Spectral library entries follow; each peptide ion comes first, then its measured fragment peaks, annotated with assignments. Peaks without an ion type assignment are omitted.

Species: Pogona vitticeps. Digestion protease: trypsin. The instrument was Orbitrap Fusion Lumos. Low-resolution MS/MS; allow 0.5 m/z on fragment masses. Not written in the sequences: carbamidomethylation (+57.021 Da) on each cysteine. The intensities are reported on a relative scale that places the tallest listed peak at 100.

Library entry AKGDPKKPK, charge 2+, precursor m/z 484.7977
• '769.50': 100 (y7+)
• '476.00': 96 (parent-H2O++)
• '597.44': 88 (y5+)
• '372.16': 57 (b4+)
• '725.49': 40 (b7+)
• '354.17': 35 (b4-H2O+ or y3-H2O+)
• '244.15': 24 (y2+)
• '200.10': 20 (b2+)
• '299.25': 13 (y5++ or b6++)
• '183.16': 9 (b2-NH3+)
• '712.52': 6 (y6+)
• '469.26': 6 (b5+)
• '257.15': 5 (b3+)
• '751.42': 4 (y7-H2O+)
Match probability: 99%